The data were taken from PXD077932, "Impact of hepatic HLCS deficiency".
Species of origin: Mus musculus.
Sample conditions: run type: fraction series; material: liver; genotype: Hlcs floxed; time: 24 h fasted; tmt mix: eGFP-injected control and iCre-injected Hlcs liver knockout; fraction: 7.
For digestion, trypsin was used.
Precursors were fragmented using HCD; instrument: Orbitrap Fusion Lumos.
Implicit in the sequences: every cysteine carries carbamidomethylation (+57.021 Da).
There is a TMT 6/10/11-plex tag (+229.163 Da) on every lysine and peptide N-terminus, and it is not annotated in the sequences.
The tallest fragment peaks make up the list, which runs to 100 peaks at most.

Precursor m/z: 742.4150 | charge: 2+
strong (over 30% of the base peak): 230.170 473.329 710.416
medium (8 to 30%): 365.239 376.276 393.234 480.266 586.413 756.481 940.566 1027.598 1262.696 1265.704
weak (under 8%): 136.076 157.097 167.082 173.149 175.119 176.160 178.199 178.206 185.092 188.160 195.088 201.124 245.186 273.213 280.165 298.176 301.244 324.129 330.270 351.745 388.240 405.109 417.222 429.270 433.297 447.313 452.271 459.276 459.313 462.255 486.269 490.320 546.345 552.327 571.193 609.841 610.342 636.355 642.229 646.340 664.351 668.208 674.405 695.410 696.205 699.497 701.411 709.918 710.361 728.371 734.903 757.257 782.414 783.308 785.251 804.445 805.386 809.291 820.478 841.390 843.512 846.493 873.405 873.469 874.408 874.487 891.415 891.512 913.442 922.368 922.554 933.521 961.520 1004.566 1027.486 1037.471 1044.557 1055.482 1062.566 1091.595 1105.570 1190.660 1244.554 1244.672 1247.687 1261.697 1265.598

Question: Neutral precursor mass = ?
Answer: 1482.815 Da. Working: subtract the proton mass 1.00728 from the m/z, then multiply by 2.

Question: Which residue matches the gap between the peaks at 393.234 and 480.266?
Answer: Peak-to-peak difference 87.032; matches serine (S), residue mass 87.032.

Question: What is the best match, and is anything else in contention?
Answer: YSPSPLSM(ox)K 99%

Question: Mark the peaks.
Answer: 376.276: y1, 610.342: y3, 820.478: y5, 1004.566: y7, 1091.595: y8, 393.234: b1, 480.266: b2, 664.351: b4, 874.487: b6, 961.520: b7, 459.313: y2-CH4SO, 546.345: y3-CH4SO, 756.481: y5-CH4SO, 843.512: y6-CH4SO, 940.566: y7-CH4SO, 1027.598: y8-CH4SO, 462.255: b2-H2O, 646.340: b4-H2O, 1044.557: b8-CH4SO, 365.239: a1, 452.271: a2, 636.355: a4, 846.493: a6, 933.521: a7, 710.416: prec-CH4SO^2, 136.076: imm Y, 230.170: tag ion